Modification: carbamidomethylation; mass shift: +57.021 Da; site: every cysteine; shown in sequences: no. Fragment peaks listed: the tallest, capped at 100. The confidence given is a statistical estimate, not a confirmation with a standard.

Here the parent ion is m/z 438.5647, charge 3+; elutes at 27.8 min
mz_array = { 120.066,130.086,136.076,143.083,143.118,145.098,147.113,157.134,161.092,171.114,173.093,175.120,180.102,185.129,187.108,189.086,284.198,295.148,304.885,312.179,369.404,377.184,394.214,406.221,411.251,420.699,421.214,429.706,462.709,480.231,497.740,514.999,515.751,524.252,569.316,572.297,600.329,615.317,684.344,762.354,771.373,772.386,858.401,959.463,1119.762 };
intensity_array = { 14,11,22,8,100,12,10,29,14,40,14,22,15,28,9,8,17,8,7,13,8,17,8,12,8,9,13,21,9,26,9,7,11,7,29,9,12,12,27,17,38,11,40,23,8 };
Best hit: GILATSSDGTVHR
Probability correct: 99%
Modifications: none | Molecular formula: C54H92N18O20 | Error: -1.0 ppm | Cleavages seen: 10 of 12 | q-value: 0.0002 | Protein: DNA, SC005 (AO090005000326, Q2USR2) | Organism: Aspergillus oryzae | Observed mass: 1312.672 Da | Order not fixed by the main ion series: G1-I2, G9-T10
Annotated peaks: 143.118 -> a2 | 145.098 -> internal-AT-CO | 157.134 -> internal-LA-CO | 161.092 -> internal-TS-CO | 171.114 -> b2 | 173.093 -> internal-AT | 175.120 -> y1 | 185.129 -> internal-LA | 189.086 -> internal-TS | 284.198 -> b3 | 295.148 -> y2-NH3 | 312.179 -> y2 | 377.184 -> y7-H2O^2 | 394.214 -> y3-NH3 | 411.251 -> y3 | 420.699 -> y8-H2O^2 | 429.706 -> y8^2 | 480.231 -> y9^2 | 515.751 -> y10^2 | 569.316 -> y5 | 572.297 -> y11^2 | 684.344 -> y6 | 771.373 -> y7 | 858.401 -> y8 | 959.463 -> y9

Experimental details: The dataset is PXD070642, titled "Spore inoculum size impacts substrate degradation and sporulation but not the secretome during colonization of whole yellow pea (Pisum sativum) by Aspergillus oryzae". The study's record names Lathyrus oleraceus and Aspergillus oryzae RIB40. Sample details: material: aqueous extract of colonized pea; time: 7 days; medium: whole yellow pea (solid-state fermentation). The protease here was trypsin. The instrument was Orbitrap Exploris 480.